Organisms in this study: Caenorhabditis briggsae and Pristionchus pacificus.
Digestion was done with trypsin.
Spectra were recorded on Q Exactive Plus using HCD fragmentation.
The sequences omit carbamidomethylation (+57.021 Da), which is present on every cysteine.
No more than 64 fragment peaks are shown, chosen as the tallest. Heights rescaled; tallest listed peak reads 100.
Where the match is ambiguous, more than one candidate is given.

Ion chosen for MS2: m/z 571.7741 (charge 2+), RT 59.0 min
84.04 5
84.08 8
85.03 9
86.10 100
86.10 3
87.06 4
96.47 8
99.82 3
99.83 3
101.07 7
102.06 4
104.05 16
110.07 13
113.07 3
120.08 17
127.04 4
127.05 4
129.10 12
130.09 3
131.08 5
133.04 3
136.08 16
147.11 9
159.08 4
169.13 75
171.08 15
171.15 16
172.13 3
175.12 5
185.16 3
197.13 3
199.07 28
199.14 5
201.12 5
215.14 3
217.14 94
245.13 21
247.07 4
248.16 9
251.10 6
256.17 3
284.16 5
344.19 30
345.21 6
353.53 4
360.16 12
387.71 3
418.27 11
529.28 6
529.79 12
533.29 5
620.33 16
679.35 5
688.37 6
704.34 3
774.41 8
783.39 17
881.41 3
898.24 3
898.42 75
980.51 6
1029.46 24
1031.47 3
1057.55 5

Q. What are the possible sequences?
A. LMDYSDGLTK
Probability correct: 0.99

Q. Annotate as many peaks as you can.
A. 84.08 is K-17 immonium | 86.10 is L/I immonium | 104.05 is M immonium | 129.10 is y1-18 | 130.09 is y1-17 | 136.08 is Y immonium | 147.11 is y1 | 197.13 is LT-18 internal | 215.14 is LT internal | 217.14 is a2 | 245.13 is b2 | 247.07 is MD internal | 248.16 is y2 | 251.10 is YS internal | 360.16 is b3 | 418.27 is y4 | 533.29 is y5 | 620.33 is y6 | 783.39 is y7 | 898.42 is y8 | 1029.46 is y9

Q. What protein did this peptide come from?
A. Cytochrome P450 (WBGene00091776, A0A2A6CPK6, Pristionchus pacificus), residues 314 to 323.

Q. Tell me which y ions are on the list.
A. y1, y2, y4, y5, y6, y7, y8 and y9.

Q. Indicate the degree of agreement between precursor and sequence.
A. Error +1.0 ppm vs. calculated m/z 571.7735.